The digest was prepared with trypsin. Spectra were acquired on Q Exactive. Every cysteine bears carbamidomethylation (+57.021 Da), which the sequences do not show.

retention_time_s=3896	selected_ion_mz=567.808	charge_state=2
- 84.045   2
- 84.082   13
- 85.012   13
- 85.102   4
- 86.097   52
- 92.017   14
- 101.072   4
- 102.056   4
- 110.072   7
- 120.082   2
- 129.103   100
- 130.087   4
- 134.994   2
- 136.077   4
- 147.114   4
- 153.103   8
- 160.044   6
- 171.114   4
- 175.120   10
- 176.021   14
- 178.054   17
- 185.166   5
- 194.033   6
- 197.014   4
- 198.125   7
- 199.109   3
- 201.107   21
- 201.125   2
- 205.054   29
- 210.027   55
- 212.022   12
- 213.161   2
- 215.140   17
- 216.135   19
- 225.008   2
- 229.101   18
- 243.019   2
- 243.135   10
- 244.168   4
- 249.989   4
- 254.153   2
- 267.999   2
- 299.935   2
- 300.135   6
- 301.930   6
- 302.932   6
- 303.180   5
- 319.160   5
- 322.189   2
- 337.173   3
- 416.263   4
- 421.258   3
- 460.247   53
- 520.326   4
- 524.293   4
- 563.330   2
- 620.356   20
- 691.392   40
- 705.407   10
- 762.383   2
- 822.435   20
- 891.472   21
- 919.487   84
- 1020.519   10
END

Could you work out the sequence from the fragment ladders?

The precursor has m/z 567.808 and charge 2+, which gives a neutral mass of 1133.601 Da.

y-ion ladder, read starting at the C-terminus, from H2O plus a proton (19.018):
y1 175.120: +156.102 = R
y ion 303.180: +128.060 = a gap that fits Q, or A + G (order open)
y ion 416.263: +113.083 = L/I
y ion 563.330: +147.067 = F
y ion 620.356: +57.026 = G
y ion 691.392: +71.036 = A
y ion 822.435: +131.043 = M
y ion 919.487: +97.052 = P
From the end of the y ladder to the whole peptide (MH+): 215.12 = a gap that fits K + S (order open)

Sequence with mass gaps: <215.12>PMAGFL<128.060>R. L = Leu or Ile.

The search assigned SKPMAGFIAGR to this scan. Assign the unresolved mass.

Gap 215.12 -> SK (215.127)
Gap 128.060 -> AG (128.059)
The whole peptide comes to 1133.602 Da, against 1133.601 measured.

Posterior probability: 0.99
Fragment matches:
175.120	y1
303.180	y3
416.263	y4
563.330	y5
620.356	y6
691.392	y7
822.435	y8
919.487	y9
460.247	y9 2+
524.293	y10 2+
216.135	b2
198.125	b2-H2O
199.109	b2-NH3
84.082	K-NH3 immonium
86.097	L/I immonium
120.082	F immonium